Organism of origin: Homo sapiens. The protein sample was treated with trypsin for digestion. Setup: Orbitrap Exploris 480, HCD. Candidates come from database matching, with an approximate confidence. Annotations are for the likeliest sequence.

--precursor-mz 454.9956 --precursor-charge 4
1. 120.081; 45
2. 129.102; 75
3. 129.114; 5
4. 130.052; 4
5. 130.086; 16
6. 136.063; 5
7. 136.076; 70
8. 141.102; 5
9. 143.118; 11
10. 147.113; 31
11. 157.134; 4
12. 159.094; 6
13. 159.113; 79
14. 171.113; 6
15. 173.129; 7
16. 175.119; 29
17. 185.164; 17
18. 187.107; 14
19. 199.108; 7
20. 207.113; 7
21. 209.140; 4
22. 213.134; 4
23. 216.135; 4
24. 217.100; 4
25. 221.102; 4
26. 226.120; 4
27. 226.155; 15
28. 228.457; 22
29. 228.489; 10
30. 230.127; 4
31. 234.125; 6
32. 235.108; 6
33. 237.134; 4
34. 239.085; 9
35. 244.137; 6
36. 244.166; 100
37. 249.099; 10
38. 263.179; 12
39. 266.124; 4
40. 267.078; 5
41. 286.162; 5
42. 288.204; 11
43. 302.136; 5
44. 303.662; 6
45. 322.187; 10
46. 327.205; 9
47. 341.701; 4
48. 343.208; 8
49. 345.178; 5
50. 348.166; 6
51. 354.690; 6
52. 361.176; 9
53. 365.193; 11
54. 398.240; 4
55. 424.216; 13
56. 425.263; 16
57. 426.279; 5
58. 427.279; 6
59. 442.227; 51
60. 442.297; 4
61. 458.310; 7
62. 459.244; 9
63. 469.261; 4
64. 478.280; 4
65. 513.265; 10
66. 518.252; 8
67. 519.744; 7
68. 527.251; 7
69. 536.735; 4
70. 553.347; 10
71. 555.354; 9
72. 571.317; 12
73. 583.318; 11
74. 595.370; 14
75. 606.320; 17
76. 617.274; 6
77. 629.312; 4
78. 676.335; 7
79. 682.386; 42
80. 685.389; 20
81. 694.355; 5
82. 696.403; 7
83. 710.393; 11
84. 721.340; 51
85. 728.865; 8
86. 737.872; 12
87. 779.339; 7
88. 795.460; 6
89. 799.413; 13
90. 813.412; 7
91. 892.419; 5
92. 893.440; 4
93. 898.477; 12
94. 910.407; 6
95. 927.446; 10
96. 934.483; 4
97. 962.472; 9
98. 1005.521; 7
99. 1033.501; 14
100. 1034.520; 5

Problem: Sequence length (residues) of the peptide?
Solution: Its length is 16 residues.

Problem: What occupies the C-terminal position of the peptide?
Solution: Lysine (K).

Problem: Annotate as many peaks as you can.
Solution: y_1-H2O (129.102), imm R (129.114), y_1-NH3 (130.086), imm Y (136.076), y_1 (147.113), a_2 (159.113), b_2 (187.107), y_2-H2O (226.155), y_2 (244.166), y_5-NH3++ (286.162), internal-PTK (327.205), b_6++ (341.701), b_3 (343.208), internal-TKD (345.178), b_7++ (398.240), internal-PTKD (442.227), b_5 (553.347), y_5-NH3 (571.317), b_11-H2O++ (606.320), b_6 (682.386), y_6 (685.389), y_13++ (737.872), b_7 (795.460), b_8 (898.477)

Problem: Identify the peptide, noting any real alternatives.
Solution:
  VSRPLELCYAPTKDPK	very high

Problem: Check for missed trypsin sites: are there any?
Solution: 1 found, after K13.

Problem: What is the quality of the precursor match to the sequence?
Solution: Expected m/z 454.9961; deviation -1.1 ppm.

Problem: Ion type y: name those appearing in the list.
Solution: y1, y2, y6 and y13.

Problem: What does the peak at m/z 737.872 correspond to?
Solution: m/z 737.872: y_13++, the last 13 residues (PLELCYAPTKDPK), charge 2+.